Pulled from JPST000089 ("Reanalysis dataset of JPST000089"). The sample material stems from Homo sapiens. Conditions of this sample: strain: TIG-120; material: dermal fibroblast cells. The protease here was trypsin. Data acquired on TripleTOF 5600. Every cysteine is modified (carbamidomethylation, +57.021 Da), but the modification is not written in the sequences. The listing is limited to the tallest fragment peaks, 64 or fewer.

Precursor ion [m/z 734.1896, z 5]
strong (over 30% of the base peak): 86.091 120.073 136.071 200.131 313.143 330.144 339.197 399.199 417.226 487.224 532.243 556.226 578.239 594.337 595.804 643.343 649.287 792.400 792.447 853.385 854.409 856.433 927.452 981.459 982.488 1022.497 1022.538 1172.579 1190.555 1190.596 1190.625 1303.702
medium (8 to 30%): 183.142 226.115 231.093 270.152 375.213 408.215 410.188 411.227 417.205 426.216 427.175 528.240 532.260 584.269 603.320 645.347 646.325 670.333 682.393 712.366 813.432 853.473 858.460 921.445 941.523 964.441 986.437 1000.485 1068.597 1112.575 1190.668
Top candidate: ATASLPEAEELIAPGTPIQFDIVLPATEFLDQNR
Match confidence: 0.60
What each peak is: 792.400 -> y6, 417.226 -> y3, 532.243 -> y4, 1172.579 -> y10-H2O, 556.226 -> PEAEE internal, 1190.596 -> y10, 1022.497 -> y8, 981.459 -> b10-H2O, 595.804 -> y10 2+, 643.343 -> y11-H2O 2+, 226.115 -> b3-H2O, 921.445 -> y7, 670.333 -> b7, 411.227 -> LPEA internal